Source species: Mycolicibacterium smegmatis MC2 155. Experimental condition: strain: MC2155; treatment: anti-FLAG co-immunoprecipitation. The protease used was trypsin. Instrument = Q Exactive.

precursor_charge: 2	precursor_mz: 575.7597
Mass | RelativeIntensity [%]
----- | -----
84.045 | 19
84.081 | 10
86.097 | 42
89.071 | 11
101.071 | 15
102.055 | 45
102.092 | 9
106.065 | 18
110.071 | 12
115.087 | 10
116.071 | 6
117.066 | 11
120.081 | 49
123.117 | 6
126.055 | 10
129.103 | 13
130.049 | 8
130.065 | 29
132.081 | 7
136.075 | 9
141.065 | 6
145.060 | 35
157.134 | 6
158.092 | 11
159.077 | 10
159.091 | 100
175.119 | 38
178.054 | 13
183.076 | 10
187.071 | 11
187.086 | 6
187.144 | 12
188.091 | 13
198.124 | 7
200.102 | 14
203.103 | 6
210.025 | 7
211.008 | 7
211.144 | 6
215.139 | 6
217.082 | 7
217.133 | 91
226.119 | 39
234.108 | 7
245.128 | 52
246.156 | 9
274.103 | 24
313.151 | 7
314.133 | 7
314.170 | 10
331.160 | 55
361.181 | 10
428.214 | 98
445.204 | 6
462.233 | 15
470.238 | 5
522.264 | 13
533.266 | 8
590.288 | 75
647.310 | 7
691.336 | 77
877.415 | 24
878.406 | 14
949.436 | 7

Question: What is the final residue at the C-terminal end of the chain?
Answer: The residue is arginine (R).

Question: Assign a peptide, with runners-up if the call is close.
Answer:
1. SGEWTGATGER, 0.99

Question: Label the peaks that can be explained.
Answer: 84.045 is imm(E-18); 102.055 is imm(E); 117.066 is a2; 145.060 is b2; 158.092 is y1-17; 159.091 is imm(W); 175.119 is y1; 274.103 is b3; 331.160 is int(TGAT); 361.181 is y3; 445.204 is y4-17; 462.233 is y4; 533.266 is y5; 590.288 is y6; 691.336 is y7; 877.415 is y8

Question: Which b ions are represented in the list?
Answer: b2 and b3.

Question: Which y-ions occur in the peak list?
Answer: y1, y3, y4, y5, y6, y7 and y8.

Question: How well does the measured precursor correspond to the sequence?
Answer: Since the calculated m/z is 575.7598, the error works out to -0.2 ppm.